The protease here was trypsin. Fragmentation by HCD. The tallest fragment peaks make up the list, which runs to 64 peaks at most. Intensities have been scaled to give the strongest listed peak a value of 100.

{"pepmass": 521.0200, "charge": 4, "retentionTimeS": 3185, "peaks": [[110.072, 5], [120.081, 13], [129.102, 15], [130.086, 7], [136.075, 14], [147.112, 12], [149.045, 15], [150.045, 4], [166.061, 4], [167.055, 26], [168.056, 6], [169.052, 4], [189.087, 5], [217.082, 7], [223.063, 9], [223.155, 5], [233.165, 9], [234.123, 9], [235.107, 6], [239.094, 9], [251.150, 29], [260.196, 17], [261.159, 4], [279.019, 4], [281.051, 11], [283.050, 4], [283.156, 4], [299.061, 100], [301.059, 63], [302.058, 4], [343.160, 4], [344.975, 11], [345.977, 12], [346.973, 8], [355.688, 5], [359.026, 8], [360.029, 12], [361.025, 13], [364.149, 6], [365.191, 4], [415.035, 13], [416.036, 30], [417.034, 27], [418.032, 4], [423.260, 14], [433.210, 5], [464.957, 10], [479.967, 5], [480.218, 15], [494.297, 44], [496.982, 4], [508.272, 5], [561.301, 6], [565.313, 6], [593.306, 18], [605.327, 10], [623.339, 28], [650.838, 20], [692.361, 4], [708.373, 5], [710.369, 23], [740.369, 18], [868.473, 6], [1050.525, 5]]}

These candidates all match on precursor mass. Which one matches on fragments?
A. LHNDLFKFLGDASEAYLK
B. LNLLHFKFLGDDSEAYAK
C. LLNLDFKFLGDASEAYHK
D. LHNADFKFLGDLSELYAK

Choice A (LHNDLFKFLGDASEAYLK).

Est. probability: 99%
Assignments: {"imm. H": 110.072, "imm. F": 120.081, "y(1)-H2O": 129.102, "y(1)-NH3": 130.086, "imm. Y": 136.075, "y(1)": 147.112, "a(2)": 223.155, "b(2)": 251.150, "y(2)": 260.196, "int NDL": 343.160, "y(6)(2+)": 355.688, "int EAY": 364.149, "b(3)": 365.191, "y(3)": 423.260, "int FLGD": 433.210, "b(4)": 480.218, "y(4)": 494.297, "b(8)(2+)": 508.272, "b(5)": 593.306, "y(5)-H2O": 605.327, "y(5)": 623.339, "b(11)(2+)": 650.838, "y(6)-H2O": 692.361, "y(6)": 710.369, "b(6)": 740.369, "b(7)": 868.473}